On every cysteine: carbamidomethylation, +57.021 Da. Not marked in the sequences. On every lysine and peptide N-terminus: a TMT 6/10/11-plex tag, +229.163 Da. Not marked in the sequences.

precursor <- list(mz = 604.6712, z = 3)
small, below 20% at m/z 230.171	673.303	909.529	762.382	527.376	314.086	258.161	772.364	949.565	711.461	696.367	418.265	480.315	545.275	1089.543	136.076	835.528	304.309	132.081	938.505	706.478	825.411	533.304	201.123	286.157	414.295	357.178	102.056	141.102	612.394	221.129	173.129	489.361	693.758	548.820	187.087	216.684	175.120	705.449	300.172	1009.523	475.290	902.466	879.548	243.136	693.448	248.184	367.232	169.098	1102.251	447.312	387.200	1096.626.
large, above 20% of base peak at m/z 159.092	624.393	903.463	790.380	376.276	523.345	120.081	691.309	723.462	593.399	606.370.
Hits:
1. DDGSSVIWVTFK: near certain, 99%
PTMs: only the fixed ones
Elemental formula: C78[13C]8H132N16[15N]2O24
Mass error: +2.6 ppm
Explained intensity: 67%
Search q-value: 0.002
Protein match: Coactosin-like protein (Cotl1, B0BNA5)
Position in protein: 19-30
Order taken from the database: D1-S5
Labelled peaks:
120.081  imm F
159.092  imm W
173.129  int(VT-CO)
201.123  int(VT)
230.171  intact tag
258.161  int(WV-CO)
286.157  int(WV)
300.172  int(IW)
376.276  y1
523.345  y2
624.393  y3
673.303  b5-H2O
691.309  b5
705.449  y4-H2O
723.462  y4
762.382  a6
772.364  b6-H2O
790.380  b6
903.463  b7
1089.543  b8

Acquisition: Sample source (organism): Rattus norvegicus. Digestion enzyme: trypsin. Spectra from Q Exactive HF, fragmentation method HCD.